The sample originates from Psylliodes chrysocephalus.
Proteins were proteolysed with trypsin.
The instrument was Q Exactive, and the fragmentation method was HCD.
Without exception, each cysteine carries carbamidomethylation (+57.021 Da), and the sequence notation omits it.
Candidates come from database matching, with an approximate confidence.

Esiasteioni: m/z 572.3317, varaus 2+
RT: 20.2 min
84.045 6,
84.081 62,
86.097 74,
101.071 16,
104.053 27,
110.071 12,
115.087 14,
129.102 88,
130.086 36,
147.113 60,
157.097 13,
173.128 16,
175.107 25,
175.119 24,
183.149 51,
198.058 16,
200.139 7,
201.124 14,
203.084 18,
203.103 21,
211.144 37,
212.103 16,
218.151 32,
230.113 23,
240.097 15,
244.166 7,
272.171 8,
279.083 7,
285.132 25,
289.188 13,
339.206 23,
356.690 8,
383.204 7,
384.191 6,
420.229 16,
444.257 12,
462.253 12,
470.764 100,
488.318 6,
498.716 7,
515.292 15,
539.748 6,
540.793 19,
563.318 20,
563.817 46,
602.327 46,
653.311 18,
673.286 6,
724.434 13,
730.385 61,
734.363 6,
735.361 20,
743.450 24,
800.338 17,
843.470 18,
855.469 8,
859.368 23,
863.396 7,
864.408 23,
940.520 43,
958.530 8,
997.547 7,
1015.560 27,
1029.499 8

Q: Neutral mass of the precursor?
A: (m/z − 1.00728) × 2 = 1142.649 Da.

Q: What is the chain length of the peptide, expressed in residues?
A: It contains 11 residues.

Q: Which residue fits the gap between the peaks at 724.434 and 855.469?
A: The gap equals 131.035 and corresponds to methionine (M), which has a residue mass of 131.040.

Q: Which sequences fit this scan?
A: KGNTPLIMAAK [near certain]

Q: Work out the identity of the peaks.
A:
- y9-H2O^2, 470.764
- y1-H2O, 129.102
- imm L/I, 86.097
- imm K-NH3, 84.081
- y1, 147.113
- int PL-CO, 183.149
- p-NH3^2, 563.817
- y9-H2O, 940.520
- int PL, 211.144
- y1-NH3, 130.086
- y2, 218.151
- imm M, 104.053
- y10, 1015.560
- y7, 743.450
- p-H2O^2, 563.318
- int MA, 203.084
- y4, 420.229
- y2-NH3, 201.124
- b7, 724.434
- y3, 289.188
- y9, 958.530
- a3, 272.171
- b8, 855.469
- y2-H2O, 200.139
- b4-H2O, 383.204
- b10, 997.547
- b4-NH3, 384.191

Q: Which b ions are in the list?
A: b7, b8 and b10.